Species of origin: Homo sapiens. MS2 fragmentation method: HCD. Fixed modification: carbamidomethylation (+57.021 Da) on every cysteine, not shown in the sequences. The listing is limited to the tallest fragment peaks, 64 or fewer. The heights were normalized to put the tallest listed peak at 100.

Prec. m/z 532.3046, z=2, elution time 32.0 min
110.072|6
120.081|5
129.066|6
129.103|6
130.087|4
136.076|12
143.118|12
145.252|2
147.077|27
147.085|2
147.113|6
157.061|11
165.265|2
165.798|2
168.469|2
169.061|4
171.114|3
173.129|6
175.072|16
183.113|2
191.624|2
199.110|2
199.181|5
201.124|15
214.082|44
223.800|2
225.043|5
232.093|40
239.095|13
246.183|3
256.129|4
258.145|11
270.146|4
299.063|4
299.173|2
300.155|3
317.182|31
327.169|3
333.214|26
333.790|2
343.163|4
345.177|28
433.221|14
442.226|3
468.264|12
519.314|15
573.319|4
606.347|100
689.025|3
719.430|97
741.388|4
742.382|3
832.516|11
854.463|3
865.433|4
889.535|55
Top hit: SSGLISSVSVK (prob. 0.99)
Modifications: none; Elemental formula: C45H82N12O17; Precursor mass error: +2.4 ppm; Protein match: P2X purinoceptor 1 (P2RX1, P51575); Location: 58-68; Stretches of unproven order: S7-V8
Peak labels: y1-H2O at 129.103 | y1-NH3 at 130.087 | GL-CO internal at 143.118 | a2 at 147.077 | y1 at 147.113 | b2-H2O at 157.061 | GL internal at 171.114 | IS-CO internal at 173.129 | b2 at 175.072 | IS-H2O internal at 183.113 | IS internal at 201.124 | b3-H2O at 214.082 | b3 at 232.093 | y2 at 246.183 | SGL internal at 258.145 | a4 at 317.182 | b4-H2O at 327.169 | y3 at 333.214 | b4 at 345.177 | y5 at 519.314 | y6 at 606.347 | y7 at 719.430 | y8 at 832.516 | y9 at 889.535